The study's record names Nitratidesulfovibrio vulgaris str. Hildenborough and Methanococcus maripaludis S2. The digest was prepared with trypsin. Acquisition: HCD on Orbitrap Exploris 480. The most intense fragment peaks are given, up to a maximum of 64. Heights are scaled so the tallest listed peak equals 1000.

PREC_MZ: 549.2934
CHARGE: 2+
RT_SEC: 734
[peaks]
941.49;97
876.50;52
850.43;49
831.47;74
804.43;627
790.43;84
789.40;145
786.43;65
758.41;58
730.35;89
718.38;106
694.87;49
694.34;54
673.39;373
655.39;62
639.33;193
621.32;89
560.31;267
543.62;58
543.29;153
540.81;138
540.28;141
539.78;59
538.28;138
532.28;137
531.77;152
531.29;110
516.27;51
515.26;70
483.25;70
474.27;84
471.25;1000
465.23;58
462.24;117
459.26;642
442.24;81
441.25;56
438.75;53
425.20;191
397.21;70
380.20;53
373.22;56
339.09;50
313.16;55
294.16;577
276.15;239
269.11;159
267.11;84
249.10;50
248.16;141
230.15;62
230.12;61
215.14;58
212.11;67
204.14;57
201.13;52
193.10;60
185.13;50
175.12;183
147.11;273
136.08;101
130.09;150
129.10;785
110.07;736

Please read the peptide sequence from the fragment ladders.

Precursor record: m/z 549.2934 | charge 2+ | neutral mass 1096.572 Da.

Take water plus a proton (19.018) as the start and read the y series from the C-terminus:
y1 147.11: +128.09 = K
y2 248.16: +101.05 = T
y4 459.26: +211.10 = a gap that may be N + P (this step gives no order)
y5 560.31: +101.05 = T
y6 673.39: +113.08 = L/I
y7 804.43: +131.04 = M
y8 941.49: +137.06 = H
Spacing between the final y ion and MH+: 156.09 = a gap that may be R, or G + V (this step gives no order)

Starting from a proton (1.007), the b series reads from the N-terminus:
b ion 294.16: +293.15 = a gap that may be H + R (this step gives no order)
b ion 425.20: +131.04 = M
b ion 538.28: +113.08 = L/I
b ion 639.33: +101.05 = T
b ion 850.43: +211.10 = a gap that may be N + P (this step gives no order)
Step from the last b ion to MH+ less water: 229.14 = a gap that may be K + T (this step gives no order)

Partial sequence: (156.09 Da)HMLT(211.10 Da)TK. Each L may be isoleucine.

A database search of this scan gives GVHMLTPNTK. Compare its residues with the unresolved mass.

156.09 Da is GV, whose residues add up to 156.090.
211.10 Da is PN, whose residues add up to 211.096.
Total: 1096.570 Da calculated, 1096.572 Da from the precursor.

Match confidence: confident, 99%
Fragment assignments: 110.07 = H immonium; 129.10 = a2+; 130.09 = y1-NH3+; 147.11 = y1+; 212.11 = int PN; 215.14 = int LT; 230.15 = y2-H2O+; 248.16 = y2+; 269.11 = int HM; 276.15 = b3-H2O+; 294.16 = b3+; 397.21 = a4+; 425.20 = b4+; 459.26 = y4+; 462.24 = y8-H2O++; 471.25 = y8++; 538.28 = b5+; 540.28 = prec-H2O++; 560.31 = y5+; 621.32 = b6-H2O+; 639.33 = b6+; 655.39 = y6-H2O+; 673.39 = y6+; 718.38 = b7-H2O+; 804.43 = y7+; 850.43 = b8+; 941.49 = y8+